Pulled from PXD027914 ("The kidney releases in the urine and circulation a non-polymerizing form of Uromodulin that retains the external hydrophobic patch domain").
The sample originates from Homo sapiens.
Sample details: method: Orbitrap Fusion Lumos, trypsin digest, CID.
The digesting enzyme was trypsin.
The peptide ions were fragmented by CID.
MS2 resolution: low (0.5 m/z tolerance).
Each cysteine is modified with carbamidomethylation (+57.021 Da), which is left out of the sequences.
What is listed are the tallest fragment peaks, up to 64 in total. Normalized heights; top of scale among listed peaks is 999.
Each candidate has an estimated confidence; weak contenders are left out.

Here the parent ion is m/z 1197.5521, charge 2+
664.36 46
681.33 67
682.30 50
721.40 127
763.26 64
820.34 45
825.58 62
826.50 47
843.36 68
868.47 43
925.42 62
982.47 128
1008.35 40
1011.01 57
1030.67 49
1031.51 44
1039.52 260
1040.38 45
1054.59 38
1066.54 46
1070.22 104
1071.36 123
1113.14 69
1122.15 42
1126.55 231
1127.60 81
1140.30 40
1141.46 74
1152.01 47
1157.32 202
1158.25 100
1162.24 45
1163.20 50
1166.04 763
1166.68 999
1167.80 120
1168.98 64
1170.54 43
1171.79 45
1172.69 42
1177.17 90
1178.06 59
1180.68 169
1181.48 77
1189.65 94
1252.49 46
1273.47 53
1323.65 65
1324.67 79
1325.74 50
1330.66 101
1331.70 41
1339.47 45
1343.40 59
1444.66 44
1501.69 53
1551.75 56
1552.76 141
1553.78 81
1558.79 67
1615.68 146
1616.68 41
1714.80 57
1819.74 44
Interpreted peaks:
ion	m/z
b6	681.33
y6	843.36
y8-NH3	1054.59
a9	1066.54
y8	1071.36
y18²⁺	1162.24
a10	1180.68
b11	1323.65
b13	1551.75
b14	1714.80
Candidate: AHFPLDVQWNDLDYM(+15.99)DSRR
Chance of being right: 0.90
Elemental formula: C105H152N30O33S | Calculated monoisotopic mass: 2393.0859 Da | Precursor error: +1.6 ppm | Explained intensity: 11% | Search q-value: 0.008 | Organism: Homo sapiens | Measured neutral mass: 2393.090 Da | Order not shown by the fragments: H2-D6, V7-D11, L12-D13, M15-R19